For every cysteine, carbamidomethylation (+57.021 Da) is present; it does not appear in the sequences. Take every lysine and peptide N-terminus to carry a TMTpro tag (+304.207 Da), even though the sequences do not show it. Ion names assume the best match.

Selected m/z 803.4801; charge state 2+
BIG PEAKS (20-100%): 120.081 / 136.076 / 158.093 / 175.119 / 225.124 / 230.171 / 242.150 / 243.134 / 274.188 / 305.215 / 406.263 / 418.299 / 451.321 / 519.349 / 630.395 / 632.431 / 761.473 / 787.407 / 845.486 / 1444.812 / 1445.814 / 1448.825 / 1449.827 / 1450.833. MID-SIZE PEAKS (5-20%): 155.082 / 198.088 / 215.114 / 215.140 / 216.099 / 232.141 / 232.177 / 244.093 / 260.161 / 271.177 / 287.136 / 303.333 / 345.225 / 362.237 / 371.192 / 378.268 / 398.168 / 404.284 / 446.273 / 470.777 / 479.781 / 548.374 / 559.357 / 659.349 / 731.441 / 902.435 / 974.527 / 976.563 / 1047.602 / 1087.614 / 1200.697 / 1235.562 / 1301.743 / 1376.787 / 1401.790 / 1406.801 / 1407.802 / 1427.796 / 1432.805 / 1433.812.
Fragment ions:
175.119	y1 +R
232.141	y2 +G
345.225	y3 +I
446.273	y4 +T
559.357	y5 +I
630.395	y6 +A
731.441	y7 +T
845.486	y8 +N
974.527	y9 +E
1087.614	y10 +L
1200.697	y11 +L
406.263	b1 +T
519.349	b2 +L
632.431	b3 +L
761.473	b4 +E
976.563	b6 +NT
1047.602	b7 +A
158.093	y1-NH3
215.114	y2-NH3
378.268	a1
287.136	int(NTA)
305.215	tag ion
Candidate: TLLENTAITIGR (99%)
PTMs: only the fixed ones | Theoretical neutral mass: 1604.9422 Da | Share of listed intensity explained: 37% | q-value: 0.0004 | Measured neutral mass: 1604.946 Da | Residues the ladder does not order: none

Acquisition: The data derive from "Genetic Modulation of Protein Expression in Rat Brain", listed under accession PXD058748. Species: Rattus norvegicus. Experimental condition: material: whole brain. Proteolysis: trypsin. Fragment spectra were generated by HCD and measured on Orbitrap Fusion.